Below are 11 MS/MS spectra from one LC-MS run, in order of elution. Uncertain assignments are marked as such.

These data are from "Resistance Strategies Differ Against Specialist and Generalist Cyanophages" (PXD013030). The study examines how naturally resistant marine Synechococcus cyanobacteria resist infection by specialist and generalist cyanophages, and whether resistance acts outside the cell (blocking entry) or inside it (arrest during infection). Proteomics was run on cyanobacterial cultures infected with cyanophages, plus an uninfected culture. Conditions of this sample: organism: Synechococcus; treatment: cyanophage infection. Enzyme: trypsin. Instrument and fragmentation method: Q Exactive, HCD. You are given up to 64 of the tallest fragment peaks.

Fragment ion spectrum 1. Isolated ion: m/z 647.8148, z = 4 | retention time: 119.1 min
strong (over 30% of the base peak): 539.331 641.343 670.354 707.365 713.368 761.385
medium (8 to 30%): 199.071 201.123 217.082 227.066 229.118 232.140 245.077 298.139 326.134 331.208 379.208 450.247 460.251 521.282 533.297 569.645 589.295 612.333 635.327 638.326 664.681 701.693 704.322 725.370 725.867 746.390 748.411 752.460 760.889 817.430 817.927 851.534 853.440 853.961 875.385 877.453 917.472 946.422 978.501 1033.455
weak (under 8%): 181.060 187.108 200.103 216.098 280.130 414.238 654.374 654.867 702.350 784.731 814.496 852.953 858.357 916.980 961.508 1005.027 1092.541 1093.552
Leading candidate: ANPISDSN(deam)AIAQVGTISAGNDEEVGR via the M+2 peak
Est. probability: 45%
Close rivals: AN(deam)PISDSNAIAQVGTISAGNDEEVGR via the M+2 peak (confidence 35%); ANPISDSNAIAQ(deam)VGTISAGNDEEVGR via the M+2 peak (confidence 10%)
Fragment ions for the first candidate: 1033.455 y10; 875.385 y8; 232.140 y2; 589.295 y5; 460.251 y4; 704.322 y6; 946.422 y9; 331.208 y3; 858.357 y8-NH3

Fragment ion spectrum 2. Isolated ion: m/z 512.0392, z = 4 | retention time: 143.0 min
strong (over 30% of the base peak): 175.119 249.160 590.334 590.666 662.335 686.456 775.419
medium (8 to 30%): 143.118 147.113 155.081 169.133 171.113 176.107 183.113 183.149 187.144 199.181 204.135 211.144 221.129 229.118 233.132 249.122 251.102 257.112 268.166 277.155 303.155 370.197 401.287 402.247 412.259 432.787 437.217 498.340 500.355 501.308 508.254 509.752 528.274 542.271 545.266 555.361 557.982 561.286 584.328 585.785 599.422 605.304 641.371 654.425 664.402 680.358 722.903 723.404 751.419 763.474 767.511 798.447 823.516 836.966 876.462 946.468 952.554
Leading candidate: YIPGIGHNLQEHSVVLIR
Est. probability: 50%
Close rivals: YIPGIGHNLQEHSVVLLR (confidence 50%)
I/L variants: identical fragment masses.
Fragment ions for the first candidate: 249.160 a2; 590.666 y16^3+ isotope; 590.334 y16^3+; 686.456 y6; 175.119 y1; 500.355 y4; 751.419 y13^2+; 599.422 y5; 277.155 b2; 823.516 y7; 557.982 y15^3+; 401.287 y3; 723.404 y12^2+ isotope; 268.166 int(IPG); 412.259 y7^2+; 508.254 int(LQEH); 952.554 y8; 722.903 y12^2+

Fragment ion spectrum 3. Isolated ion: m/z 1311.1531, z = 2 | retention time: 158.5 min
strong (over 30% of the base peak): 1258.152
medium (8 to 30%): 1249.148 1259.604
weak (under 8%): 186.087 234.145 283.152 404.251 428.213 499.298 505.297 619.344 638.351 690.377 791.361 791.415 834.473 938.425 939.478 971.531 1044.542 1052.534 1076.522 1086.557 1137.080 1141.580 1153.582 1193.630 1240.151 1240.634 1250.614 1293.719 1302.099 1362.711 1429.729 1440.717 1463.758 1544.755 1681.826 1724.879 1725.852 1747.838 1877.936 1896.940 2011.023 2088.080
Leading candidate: ELN(deam)QPIIM(ox)HDFITGGFTANTGLSK
Est. probability: 55%
Close rivals: ELNQ(deam)PIIM(ox)HDFITGGFTANTGLSK (confidence 15%); ELNQPIIM(ox)HDFITGGFTANTGLSK via the M+1 peak (confidence 10%); ELNQPIIMH(ox)DFITGGFTANTGLSK via the M+1 peak (confidence 10%)
Fragment ions for the first candidate: 404.251 y4; 505.297 y5; 619.344 y6; 1153.582 y12; 234.145 y2; 690.377 y7; 1052.534 y11

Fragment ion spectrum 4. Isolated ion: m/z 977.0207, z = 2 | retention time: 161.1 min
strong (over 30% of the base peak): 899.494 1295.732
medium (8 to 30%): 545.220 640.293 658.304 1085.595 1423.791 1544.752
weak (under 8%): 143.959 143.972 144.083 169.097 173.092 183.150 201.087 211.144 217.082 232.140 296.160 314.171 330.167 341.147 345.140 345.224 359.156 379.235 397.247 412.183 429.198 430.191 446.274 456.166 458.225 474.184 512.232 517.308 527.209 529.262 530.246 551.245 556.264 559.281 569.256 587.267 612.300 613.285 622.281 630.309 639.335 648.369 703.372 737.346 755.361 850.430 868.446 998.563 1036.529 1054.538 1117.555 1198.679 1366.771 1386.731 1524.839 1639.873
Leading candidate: EALDTGAPISVPVGEATLGR
Est. probability: 99%
Share of listed intensity explained: 81% | Backbone bonds with an ion: 15 of 19 | Peptide ends: one end was not made by the enzyme
Fragment ions: 1295.732 y13; 899.494 y9; 658.304 b7; 1085.595 y11; 640.293 b7-H2O; 1423.791 y15; 998.563 y10; 201.087 b2; 587.267 b6; 648.369 y13^2+; 1366.771 y14; 569.256 b6-H2O; 703.372 y7; 517.308 y5; 1524.839 y16; 232.140 y2; 345.140 int(DTGA); 512.232 b5-H2O; 359.156 int(GEAT); 429.198 b4; 630.309 a7; 1198.679 y12; 868.446 b9; 1036.529 b11-H2O; 530.246 b5; 296.160 b3-H2O; 183.150 int(PI-CO); 217.082 int(DT); 737.346 b8-H2O; 755.361 b8; 1639.873 y17; 1054.538 b11; 314.171 b3; 446.274 y4; 330.167 int(LDT); 850.430 b9-H2O; 211.144 int(PI); 397.247 int(PISV); 169.097 int(AP); 345.224 y3; 173.092 a2

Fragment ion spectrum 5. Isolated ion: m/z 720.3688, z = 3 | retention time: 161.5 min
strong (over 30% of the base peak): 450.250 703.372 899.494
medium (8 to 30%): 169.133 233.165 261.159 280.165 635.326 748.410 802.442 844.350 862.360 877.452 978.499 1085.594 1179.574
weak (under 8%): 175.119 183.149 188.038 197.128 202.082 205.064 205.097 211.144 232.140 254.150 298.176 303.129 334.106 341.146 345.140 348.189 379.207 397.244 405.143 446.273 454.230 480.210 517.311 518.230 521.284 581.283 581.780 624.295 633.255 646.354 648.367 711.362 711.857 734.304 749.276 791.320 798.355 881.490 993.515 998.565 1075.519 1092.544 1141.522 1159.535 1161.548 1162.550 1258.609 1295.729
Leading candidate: GM(ox)EALDTGAPISVPVGEATLGR via the M+2 peak
Est. probability: 98%
Share of listed intensity explained: 67% | Backbone bonds with an ion: 18 of 21
Fragment ions: 899.494 y9; 450.250 y9^2+; 703.372 y7; 280.165 int(PIS-H2O); 862.360 b9; 169.133 int(VP-CO); 802.442 y8; 844.350 b9-H2O; 1085.594 y11; 197.128 int(VP); 232.140 y2; 183.149 int(PI-CO); 517.311 y5; 298.176 int(PIS); 1141.522 b12-H2O; 405.143 b4; 205.064 b2; 518.230 b5; 211.144 int(PI); 334.106 b3; 998.565 y10; 791.320 b8; 1295.729 y13; 646.354 y6; 446.273 y4; 881.490 y9-H2O; 648.367 y13^2+; 175.119 y1; 633.255 b6; 454.230 b5-CH4SO; 734.304 b7; 341.146 b4-CH4SO; 397.244 int(PISV); 1159.535 b12; 254.150 int(PVG); 345.140 int(DTGA); 1258.609 b13

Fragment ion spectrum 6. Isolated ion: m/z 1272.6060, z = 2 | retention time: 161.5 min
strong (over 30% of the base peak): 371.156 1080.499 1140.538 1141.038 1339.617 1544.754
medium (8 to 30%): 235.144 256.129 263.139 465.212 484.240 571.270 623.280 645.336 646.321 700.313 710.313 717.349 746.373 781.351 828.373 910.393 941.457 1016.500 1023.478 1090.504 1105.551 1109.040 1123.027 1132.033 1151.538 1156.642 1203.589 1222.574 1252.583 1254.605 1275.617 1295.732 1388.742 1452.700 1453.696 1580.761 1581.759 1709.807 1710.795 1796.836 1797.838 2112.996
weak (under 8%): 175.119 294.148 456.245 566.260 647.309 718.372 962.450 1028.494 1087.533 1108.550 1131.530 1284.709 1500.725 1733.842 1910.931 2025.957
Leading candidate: VYPAADLSEQ(deam)ISTAGKEASGTGNM(ox)K via the M+2 peak
Est. probability: 90%
Share of listed intensity explained: 34% | Backbone bonds with an ion: 9 of 24
Fragment ions: 1141.038 y23^2+ isotope; 1140.538 y23^2+; 710.313 y7; 781.351 y8; 910.393 y9; 1132.033 y23-NH3^2+; 623.280 y6; 1203.589 y13-CH4SO; 1275.617 b12; 465.212 y4; 235.144 a2; 263.139 b2; 717.349 y8-CH4SO; 566.260 y5; 1131.530 y23-H2O^2+; 294.148 y2

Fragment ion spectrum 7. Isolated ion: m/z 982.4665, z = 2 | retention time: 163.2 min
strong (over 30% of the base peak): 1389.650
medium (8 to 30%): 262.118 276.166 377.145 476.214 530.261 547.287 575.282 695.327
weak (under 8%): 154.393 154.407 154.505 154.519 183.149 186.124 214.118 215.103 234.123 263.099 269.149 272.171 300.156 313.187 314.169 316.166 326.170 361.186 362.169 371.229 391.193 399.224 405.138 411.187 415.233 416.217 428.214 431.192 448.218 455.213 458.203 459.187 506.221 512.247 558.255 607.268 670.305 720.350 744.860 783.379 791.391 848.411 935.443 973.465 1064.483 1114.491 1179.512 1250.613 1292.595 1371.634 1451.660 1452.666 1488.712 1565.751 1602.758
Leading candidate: unassigned

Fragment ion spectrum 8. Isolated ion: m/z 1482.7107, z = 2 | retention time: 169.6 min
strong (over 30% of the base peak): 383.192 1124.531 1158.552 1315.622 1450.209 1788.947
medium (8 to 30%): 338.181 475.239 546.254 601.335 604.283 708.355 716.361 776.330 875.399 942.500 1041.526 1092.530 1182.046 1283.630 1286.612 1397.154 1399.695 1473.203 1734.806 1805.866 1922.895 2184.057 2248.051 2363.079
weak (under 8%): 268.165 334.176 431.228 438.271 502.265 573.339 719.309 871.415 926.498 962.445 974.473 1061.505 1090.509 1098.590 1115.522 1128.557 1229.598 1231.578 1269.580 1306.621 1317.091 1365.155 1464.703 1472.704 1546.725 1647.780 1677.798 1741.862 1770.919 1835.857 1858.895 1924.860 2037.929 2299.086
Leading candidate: GIYPAVDPLDSTSTM(ox)LQPSVVGDEHYR via the M+1 peak
Est. probability: 99%
Share of listed intensity explained: 81% | Backbone bonds with an ion: 23 of 26
Fragment ions: 1158.552 y10; 1124.531 y20^2+; 1315.622 y24^2+; 383.192 int(PAVD); 1450.209 precursor-CH4SO^2+; 776.330 y6; 2248.051 y20; 604.283 y4; 875.399 y7; 1922.895 y17; 601.335 b6; 1286.612 y11; 1397.154 y25^2+; 2363.079 y21; 1805.866 b17; 1092.530 y20-CH4SO^2+; 1283.630 y24-CH4SO^2+; 1473.203 precursor-H2O^2+; 716.361 b7; 1041.526 b10; 1399.695 y12; 1182.046 y21^2+; 2184.057 y20-CH4SO; 1734.806 y15; 475.239 y3; 338.181 y2; 573.339 a6; 974.473 y8; 268.165 int(PAV); 1858.895 y17-CH4SO; 1835.857 y16; 1546.725 y13; 2037.929 y18; 502.265 b5; 1647.780 y14; 431.228 b4; 926.498 b9; 1231.578 y22^2+; 1115.522 y20-H2O^2+; 1365.155 y25-CH4SO^2+; 334.176 b3; 1061.505 y9; 1677.798 b16; 1741.862 b17-CH4SO; 1306.621 y24-H2O^2+; 1269.580 y11-NH3; 2299.086 y21-CH4SO; 1128.557 b11; 719.309 y5; 1229.598 b12

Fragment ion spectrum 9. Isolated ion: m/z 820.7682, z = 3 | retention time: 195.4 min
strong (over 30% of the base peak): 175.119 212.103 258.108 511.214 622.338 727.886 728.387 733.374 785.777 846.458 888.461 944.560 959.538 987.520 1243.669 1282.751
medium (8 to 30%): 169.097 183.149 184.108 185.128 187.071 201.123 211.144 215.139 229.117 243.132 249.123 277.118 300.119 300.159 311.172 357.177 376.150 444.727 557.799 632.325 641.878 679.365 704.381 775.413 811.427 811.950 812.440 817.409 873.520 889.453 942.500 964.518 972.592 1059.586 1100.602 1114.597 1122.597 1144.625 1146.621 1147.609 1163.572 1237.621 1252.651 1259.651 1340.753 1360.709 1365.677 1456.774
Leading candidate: KAM(ox)LEDIAVLTN(deam)GQLITEDAGLK
Est. probability: 90%
Share of listed intensity explained: 25% | Backbone bonds with an ion: 10 of 22
Fragment ions: 728.387 y14-H2O^2+; 987.520 b9; 846.458 y8; 888.461 b8; 733.374 y7; 959.538 y9; 1100.602 b10; 1144.625 y11; 1360.709 y13; 1259.651 y12; 817.409 b7; 357.177 int(DAGL); 632.325 y6; 1456.774 y14-NH3; 444.727 b8^2+

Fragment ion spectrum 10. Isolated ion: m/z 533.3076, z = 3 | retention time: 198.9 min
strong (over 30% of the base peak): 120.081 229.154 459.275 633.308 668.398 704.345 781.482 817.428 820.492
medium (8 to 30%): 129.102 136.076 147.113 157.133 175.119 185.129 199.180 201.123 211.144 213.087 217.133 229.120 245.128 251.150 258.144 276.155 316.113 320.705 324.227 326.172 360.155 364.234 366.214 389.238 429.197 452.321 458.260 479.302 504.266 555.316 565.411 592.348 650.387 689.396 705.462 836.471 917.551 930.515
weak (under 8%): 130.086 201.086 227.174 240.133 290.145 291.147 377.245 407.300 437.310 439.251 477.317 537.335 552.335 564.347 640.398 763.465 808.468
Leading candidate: TGK(cm)PLLIIAEDIEK
Est. probability: 65%
Fragment ions: 704.345 y6; 817.428 y7; 668.398 b6; 781.482 b7; 633.308 y5; 504.266 y4; 129.102 y1-H2O; 316.113 int(AED); 324.227 int(PLL); 429.197 int(IAED); 258.144 y2-H2O; 555.316 b5; 650.387 b6-H2O; 276.155 y2; 147.113 y1; 930.515 y8; 389.238 y3; 640.398 a6; 437.310 int(PLLI); 130.086 y1-NH3; 763.465 b7-H2O

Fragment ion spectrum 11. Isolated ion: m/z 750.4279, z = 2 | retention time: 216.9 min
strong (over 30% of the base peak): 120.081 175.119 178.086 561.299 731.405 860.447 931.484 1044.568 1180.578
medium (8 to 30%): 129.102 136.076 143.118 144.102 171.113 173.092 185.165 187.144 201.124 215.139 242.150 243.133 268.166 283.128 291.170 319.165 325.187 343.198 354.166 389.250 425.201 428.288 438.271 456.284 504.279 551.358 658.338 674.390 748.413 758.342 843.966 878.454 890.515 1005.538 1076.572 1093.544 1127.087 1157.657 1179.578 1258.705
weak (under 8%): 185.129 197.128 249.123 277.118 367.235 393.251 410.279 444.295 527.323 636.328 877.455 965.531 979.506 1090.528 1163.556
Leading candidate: GIATLLAEGLGDTIR
Est. probability: 80%
Close rivals: GIATLLAEGLGDTLR (confidence 15%)
I/L variants: identical fragment masses.
Fragment ions for the first candidate: 931.484 y9; 1044.568 y10; 731.405 y7; 860.447 y8; 561.299 y5; 175.119 y1; 438.271 b5-H2O; 325.187 b4-H2O; 343.198 b4; 1157.657 y11; 171.113 b2; 143.118 a2; 456.284 b5; 242.150 b3; 389.250 y3; 215.139 int(TL); 551.358 b6-H2O; 428.288 a5; 173.092 int(AT); 1258.705 y12; 187.144 int(TL-CO); 504.279 y4; 197.128 int(TL-H2O); 185.129 int(IA)